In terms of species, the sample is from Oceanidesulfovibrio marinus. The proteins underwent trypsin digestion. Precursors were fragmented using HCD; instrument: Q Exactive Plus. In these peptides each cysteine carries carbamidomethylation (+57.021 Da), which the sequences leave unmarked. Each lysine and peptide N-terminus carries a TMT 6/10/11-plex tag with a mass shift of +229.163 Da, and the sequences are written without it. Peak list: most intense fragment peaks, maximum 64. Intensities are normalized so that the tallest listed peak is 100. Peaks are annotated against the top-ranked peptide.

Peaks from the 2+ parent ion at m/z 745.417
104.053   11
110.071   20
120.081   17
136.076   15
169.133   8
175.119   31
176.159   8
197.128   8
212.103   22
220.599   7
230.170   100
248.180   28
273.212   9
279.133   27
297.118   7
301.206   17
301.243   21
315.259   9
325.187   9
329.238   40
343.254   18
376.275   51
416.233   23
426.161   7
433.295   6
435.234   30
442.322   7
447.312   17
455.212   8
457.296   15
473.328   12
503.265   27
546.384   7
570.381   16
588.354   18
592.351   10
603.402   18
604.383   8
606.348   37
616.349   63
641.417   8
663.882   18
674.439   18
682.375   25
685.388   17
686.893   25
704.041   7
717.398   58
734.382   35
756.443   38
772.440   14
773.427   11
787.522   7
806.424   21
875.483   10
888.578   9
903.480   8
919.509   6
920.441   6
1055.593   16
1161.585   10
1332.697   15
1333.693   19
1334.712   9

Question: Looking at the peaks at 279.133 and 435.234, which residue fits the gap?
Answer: Gap: 156.101 | Match: arginine (R) | Residue mass: 156.101

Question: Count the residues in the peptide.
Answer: A total of 11 residues.

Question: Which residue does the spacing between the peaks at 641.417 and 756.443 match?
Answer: The peaks are 115.026 apart, matching aspartate (D) with residue mass 115.027.

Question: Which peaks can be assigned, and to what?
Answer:
136.076: Y immonium
230.170: tag ion
279.133: y(2)
301.243: a(1)
329.238: b(1)
435.234: y(3)
457.296: b(2)
570.381: b(3)
606.348: b(9)++
641.417: b(4)
734.382: y(6)
756.443: b(5)
920.441: y(8)
1055.593: b(8)
1161.585: y(10)

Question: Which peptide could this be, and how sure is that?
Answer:
- VQLADLADRPY 0.99

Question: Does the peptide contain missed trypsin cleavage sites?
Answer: It has none.